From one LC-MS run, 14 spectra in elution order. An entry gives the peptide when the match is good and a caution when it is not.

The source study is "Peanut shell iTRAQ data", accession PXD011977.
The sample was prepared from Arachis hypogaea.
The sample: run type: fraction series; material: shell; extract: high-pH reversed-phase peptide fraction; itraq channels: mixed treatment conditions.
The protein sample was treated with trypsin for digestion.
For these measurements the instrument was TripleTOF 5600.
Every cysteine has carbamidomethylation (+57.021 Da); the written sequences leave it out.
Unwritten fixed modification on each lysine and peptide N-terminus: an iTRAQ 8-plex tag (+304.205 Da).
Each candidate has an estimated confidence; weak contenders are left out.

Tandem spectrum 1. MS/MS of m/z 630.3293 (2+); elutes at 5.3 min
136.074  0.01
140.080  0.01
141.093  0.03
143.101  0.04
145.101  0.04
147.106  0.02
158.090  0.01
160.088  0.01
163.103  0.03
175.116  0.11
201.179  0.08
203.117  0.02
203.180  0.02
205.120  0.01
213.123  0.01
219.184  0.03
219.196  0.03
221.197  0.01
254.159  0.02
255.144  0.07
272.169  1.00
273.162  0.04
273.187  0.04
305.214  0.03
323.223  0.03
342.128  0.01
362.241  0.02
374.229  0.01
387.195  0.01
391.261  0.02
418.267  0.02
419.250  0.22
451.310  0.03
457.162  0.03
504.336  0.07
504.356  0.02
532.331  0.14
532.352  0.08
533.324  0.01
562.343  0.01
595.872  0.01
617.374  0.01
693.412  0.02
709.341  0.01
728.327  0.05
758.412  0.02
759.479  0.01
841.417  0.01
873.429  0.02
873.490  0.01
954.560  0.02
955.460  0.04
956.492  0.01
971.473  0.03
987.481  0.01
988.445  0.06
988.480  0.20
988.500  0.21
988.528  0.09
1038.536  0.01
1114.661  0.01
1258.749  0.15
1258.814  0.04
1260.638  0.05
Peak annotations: 175.116 y1, 272.169 y2, 387.195 y3, 728.327 y6, 841.417 y7, 419.250 b1, 532.331 b2, 988.480 b6, 158.090 y1-NH3, 254.159 y2-H2O, 255.144 y2-NH3, 971.473 b6-NH3, 391.261 a1, 504.336 a2, 342.128 internal-PED
Putative peptide: NIPEDDPR [0.50]

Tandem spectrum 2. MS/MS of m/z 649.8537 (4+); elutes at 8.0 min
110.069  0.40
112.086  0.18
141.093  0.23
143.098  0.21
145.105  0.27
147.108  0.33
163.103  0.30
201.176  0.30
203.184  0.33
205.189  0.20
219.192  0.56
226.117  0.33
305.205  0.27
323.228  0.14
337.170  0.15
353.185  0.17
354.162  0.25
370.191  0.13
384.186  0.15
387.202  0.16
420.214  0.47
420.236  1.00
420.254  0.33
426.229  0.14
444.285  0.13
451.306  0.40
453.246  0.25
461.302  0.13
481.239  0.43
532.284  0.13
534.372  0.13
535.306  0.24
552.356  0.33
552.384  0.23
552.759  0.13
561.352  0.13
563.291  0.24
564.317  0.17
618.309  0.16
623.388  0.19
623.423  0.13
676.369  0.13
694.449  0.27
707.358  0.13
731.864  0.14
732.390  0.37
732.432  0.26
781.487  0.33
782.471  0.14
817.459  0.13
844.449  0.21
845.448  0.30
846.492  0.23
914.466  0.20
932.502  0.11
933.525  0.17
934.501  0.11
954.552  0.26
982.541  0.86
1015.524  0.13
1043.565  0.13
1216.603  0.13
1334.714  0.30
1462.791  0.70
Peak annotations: 694.449 y4, 781.487 y5, 420.236 b1, 732.390 b5, 982.541 b7, 1334.714 b11, 1462.791 b12, 844.449 b14++, 353.185 internal-PPSA
Putative peptide: DPSAGIHPPSAQPQQSAATK [0.90]
Modifications: only the fixed ones
Formula: C98[13C]14H182N32[15N]2O36
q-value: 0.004

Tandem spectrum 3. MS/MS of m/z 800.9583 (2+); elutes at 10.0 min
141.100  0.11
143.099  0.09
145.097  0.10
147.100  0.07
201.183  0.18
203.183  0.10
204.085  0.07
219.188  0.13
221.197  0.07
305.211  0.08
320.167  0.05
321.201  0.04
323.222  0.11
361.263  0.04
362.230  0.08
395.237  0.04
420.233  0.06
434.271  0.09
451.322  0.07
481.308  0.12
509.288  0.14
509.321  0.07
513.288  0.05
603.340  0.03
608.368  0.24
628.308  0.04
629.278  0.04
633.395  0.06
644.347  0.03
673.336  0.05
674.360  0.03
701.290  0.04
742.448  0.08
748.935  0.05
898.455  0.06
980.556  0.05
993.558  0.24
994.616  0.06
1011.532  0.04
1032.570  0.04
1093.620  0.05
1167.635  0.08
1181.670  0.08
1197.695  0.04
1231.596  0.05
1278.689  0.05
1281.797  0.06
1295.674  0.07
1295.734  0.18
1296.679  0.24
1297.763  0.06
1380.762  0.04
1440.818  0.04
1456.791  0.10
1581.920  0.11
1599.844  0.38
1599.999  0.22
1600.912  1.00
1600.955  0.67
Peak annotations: no assignments
Putative peptide: unidentified

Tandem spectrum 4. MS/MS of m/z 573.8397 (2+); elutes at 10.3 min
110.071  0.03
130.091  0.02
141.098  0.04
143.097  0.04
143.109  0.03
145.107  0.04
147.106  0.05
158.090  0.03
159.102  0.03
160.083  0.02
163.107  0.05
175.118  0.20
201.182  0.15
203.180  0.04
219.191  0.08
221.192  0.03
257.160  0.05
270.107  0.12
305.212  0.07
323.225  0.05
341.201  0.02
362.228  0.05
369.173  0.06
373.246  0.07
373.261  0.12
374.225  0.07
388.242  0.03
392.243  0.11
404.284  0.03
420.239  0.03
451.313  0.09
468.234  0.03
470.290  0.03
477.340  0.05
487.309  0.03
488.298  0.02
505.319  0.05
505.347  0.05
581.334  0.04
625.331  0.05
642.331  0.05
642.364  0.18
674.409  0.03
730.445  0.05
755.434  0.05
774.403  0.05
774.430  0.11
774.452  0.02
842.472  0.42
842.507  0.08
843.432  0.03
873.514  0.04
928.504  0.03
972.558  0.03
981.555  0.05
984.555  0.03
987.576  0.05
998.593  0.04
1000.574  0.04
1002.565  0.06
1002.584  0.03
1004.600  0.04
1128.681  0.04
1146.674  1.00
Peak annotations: 175.118 y1, 373.261 y3, 642.364 y6, 755.434 y7, 392.243 b1, 505.319 b2, 774.430 b5, 873.514 b6, 972.558 b7, 158.090 y1-NH3, 257.160 y2-NH3, 625.331 y6-NH3, 487.309 b2-H2O, 477.340 a2, 1146.674 prec, 270.107 internal-PGD, 369.173 internal-PGDV, 305.212 intact tag
Putative peptide: SLPGDVVR [0.65]

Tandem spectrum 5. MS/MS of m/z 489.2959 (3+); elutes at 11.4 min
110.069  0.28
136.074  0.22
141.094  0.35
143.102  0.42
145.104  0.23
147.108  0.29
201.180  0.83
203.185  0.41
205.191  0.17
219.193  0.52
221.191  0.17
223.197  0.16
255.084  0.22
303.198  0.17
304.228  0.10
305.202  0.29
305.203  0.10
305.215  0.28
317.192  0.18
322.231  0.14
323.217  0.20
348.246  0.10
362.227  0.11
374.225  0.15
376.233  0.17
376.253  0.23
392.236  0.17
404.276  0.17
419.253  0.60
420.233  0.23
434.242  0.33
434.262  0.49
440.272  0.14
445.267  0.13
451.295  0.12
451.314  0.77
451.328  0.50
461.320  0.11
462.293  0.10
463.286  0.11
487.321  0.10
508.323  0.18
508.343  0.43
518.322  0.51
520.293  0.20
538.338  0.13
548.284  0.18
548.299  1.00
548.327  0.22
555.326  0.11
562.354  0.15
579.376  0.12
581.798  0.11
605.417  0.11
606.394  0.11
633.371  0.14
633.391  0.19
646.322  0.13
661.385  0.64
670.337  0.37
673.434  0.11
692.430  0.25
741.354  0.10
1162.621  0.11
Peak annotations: 451.314 y1, 508.343 y2, 303.198 y3++, 692.430 y4, 434.262 b1, 548.299 b2, 661.385 b3, 451.295 y6-NH3++, 520.293 a2, 633.391 a3, 305.215 intact tag
Putative peptide: ENLISPGK [0.95]
Modifications: only the fixed ones
Formula: C51[13C]14H112N16[15N]2O19
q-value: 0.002

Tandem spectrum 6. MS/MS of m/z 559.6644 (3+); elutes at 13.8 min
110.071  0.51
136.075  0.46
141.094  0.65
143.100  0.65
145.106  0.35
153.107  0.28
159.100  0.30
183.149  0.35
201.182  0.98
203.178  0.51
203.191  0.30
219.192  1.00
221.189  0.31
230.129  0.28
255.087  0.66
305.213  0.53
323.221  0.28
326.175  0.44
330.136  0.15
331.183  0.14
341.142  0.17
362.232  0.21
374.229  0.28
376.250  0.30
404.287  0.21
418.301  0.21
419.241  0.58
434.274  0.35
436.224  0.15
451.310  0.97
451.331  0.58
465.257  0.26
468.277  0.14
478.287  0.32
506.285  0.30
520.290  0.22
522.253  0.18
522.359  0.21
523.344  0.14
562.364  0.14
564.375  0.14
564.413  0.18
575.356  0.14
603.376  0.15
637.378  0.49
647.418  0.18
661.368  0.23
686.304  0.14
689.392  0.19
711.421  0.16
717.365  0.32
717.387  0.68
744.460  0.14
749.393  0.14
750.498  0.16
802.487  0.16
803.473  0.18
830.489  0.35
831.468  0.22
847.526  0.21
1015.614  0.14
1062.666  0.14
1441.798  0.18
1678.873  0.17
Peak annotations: 451.310 y1, 522.359 y2, 637.378 y3, 847.526 y5, 506.285 b2, 717.387 b5, 830.489 y5-NH3, 478.287 a2, 575.356 a3, 689.392 a5, 305.213 intact tag
Putative peptide: NSPGGLPLDAK [0.85]
Modifications: only the fixed ones
Formula: C60[13C]14H125N19[15N]2O22
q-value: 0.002

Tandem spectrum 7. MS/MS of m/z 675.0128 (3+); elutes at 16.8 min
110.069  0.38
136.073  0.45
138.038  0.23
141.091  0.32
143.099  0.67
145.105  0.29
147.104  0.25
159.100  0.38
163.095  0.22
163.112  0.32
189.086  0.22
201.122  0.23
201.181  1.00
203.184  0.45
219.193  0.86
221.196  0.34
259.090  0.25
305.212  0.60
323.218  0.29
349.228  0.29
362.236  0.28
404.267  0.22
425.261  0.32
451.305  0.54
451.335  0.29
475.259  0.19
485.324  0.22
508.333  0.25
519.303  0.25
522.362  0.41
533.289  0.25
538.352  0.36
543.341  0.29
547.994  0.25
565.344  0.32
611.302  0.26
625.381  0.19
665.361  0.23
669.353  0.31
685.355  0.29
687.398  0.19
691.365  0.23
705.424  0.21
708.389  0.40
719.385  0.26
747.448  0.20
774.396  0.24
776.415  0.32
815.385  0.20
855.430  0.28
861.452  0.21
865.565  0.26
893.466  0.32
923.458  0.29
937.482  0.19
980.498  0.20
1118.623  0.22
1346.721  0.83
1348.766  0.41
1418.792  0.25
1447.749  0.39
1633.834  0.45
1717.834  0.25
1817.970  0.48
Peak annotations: 538.352 y2, 625.381 y3, 855.430 y5, 533.289 b2, 719.385 b3, 776.415 b4, 923.458 b5, 305.212 intact tag
Putative peptide: NNWGFSSADDSSK [0.55]

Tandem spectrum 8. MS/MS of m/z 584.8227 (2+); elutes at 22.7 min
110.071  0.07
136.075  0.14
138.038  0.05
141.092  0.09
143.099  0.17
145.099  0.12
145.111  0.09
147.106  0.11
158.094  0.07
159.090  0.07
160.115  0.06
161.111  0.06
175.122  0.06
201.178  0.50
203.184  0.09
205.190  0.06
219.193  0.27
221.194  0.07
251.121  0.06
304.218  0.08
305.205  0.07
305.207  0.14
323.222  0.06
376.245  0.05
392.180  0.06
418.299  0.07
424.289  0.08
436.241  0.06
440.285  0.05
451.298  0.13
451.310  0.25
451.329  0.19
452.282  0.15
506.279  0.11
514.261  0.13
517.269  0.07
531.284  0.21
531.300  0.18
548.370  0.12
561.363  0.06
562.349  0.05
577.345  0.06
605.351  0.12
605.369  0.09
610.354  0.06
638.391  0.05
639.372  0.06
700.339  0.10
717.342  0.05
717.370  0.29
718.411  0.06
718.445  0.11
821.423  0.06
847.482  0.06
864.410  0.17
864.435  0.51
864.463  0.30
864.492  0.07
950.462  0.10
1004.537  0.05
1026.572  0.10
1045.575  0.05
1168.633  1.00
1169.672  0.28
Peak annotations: 175.122 y1, 531.284 y5, 717.370 y6, 452.282 b1, 158.094 y1-NH3, 514.261 y5-NH3, 700.339 y6-NH3, 424.289 a1, 610.354 a2, 159.090 immonium W
Putative peptide: FWPTTGR [0.45]

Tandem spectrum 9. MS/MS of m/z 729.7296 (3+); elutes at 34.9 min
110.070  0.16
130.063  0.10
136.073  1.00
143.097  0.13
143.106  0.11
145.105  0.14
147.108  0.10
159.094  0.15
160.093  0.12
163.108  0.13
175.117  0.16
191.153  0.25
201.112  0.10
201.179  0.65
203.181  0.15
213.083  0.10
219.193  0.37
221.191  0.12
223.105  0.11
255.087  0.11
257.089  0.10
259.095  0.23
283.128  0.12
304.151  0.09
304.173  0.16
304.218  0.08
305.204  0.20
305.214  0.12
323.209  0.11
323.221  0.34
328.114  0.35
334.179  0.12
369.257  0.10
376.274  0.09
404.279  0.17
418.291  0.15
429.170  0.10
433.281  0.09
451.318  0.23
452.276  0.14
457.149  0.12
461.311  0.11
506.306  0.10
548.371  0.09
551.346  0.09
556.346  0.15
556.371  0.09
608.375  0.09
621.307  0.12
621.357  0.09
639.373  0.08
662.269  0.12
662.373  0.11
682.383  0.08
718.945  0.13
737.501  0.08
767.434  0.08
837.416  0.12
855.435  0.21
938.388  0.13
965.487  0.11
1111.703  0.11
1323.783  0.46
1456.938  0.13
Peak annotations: no assignments
Putative peptide: no reliable match

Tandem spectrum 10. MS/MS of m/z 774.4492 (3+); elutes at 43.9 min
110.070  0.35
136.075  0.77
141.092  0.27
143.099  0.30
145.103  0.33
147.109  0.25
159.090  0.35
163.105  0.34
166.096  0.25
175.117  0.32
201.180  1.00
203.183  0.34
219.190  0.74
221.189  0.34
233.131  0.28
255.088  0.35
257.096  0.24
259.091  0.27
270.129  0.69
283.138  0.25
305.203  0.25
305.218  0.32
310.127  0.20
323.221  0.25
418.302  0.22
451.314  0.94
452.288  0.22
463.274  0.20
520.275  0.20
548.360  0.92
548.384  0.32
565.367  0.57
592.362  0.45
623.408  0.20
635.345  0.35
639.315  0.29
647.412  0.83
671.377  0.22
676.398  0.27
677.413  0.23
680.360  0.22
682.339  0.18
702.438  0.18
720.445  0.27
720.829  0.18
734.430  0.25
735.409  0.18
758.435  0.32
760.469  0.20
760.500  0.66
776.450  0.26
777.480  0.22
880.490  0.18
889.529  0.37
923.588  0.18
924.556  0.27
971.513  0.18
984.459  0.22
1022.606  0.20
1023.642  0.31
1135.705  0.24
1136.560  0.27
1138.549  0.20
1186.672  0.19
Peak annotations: no assignments
Putative peptide: no confident match

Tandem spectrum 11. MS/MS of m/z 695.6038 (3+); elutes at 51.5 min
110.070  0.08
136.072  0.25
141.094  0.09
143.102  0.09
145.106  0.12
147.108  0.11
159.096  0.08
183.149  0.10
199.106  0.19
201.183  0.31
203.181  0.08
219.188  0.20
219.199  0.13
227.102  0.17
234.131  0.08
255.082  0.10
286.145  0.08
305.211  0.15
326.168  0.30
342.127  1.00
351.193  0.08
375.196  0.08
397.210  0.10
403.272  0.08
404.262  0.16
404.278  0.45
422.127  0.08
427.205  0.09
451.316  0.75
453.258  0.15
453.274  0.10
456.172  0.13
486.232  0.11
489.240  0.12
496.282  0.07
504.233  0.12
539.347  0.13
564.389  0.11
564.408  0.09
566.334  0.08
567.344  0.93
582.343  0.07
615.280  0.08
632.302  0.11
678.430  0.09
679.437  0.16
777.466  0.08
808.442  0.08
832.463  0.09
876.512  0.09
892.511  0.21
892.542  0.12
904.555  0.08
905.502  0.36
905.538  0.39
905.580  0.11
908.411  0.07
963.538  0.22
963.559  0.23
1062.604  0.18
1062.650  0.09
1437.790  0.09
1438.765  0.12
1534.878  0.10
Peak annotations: no assignments
Putative peptide: unknown

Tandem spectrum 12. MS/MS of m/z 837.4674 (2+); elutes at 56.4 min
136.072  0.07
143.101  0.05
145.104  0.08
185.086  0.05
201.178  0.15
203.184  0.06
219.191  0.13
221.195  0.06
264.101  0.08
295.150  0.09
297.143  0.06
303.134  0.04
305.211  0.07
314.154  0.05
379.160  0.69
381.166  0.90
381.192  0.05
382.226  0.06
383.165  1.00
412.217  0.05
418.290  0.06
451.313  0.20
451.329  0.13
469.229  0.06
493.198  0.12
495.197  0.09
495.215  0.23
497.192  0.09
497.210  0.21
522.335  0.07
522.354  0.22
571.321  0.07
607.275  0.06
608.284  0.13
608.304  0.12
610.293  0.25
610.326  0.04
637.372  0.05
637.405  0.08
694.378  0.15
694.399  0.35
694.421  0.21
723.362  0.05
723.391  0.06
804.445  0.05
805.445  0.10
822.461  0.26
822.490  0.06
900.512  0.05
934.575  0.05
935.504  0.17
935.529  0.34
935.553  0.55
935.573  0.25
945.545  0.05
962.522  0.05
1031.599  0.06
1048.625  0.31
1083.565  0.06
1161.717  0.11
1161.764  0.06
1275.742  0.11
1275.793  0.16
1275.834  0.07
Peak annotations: no assignments
Putative peptide: none found

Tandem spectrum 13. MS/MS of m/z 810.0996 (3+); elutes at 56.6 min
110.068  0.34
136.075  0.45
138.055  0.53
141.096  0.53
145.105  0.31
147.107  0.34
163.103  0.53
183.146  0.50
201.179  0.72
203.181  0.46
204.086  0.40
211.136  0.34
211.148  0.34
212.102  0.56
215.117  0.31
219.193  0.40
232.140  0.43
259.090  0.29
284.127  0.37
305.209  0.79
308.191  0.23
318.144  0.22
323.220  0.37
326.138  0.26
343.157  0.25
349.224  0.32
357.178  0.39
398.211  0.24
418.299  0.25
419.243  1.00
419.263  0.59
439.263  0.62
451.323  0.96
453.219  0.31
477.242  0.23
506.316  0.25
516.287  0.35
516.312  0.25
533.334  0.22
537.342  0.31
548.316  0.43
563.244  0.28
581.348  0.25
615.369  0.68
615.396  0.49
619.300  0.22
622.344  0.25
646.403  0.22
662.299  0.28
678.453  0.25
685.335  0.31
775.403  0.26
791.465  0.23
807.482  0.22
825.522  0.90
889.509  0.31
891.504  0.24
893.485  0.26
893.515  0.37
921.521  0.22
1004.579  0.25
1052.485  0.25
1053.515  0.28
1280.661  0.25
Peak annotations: no assignments
Putative peptide: no reliable match

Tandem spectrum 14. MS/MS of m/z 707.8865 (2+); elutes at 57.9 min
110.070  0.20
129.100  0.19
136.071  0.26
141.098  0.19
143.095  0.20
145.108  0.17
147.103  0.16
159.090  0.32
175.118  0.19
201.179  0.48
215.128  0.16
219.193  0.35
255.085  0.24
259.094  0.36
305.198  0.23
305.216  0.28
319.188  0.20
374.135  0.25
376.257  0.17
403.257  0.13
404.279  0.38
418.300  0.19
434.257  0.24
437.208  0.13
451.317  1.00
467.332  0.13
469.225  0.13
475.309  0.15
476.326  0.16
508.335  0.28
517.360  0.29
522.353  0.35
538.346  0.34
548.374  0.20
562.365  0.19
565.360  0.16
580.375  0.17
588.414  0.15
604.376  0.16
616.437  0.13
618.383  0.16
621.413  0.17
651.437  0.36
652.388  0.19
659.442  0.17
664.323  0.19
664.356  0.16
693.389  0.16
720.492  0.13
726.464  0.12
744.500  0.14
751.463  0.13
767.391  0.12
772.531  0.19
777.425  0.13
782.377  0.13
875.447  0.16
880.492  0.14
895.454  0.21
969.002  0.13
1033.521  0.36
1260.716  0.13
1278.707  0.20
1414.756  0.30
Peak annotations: no assignments
Putative peptide: not identified